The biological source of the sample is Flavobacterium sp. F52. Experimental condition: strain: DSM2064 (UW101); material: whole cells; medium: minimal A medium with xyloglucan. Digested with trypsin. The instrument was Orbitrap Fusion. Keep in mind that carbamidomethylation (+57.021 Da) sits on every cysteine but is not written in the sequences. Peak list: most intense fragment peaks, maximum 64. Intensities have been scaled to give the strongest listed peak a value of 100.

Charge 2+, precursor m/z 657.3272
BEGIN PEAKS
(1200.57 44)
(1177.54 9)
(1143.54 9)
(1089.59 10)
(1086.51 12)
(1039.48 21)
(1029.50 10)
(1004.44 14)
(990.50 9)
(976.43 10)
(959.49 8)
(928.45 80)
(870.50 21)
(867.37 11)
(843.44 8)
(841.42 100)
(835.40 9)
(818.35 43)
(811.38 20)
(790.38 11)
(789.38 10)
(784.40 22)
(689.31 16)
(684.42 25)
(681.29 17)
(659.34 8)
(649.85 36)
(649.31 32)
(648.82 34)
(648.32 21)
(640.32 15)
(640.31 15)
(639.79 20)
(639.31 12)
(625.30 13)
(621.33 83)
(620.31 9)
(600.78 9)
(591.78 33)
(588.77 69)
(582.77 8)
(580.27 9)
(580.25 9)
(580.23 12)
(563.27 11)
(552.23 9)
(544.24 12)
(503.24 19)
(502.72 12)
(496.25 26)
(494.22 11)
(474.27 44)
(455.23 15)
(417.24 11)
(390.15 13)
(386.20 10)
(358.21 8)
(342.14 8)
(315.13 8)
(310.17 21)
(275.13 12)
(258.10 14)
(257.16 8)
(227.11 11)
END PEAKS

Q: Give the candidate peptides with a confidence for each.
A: IGGGTSGYFGELR, 0.99

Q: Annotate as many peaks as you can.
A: 358.21 (a5), 386.20 (b5), 417.24 (y3), 455.23 (b6-H2O), 474.27 (y4), 563.27 (y11-H2O++), 591.78 (y12-H2O++), 600.78 (y12++), 621.33 (y5), 648.32 (prec-H2O++), 648.82 (prec-NH3++), 784.40 (y6), 841.42 (y7), 928.45 (y8), 1029.50 (y9), 1086.51 (y10), 1143.54 (y11), 1200.57 (y12)

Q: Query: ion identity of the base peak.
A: m/z 841.42, ion y7, the last 7 residues (GYFGELR), charge 1+.

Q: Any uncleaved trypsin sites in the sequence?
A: Missed sites: 0.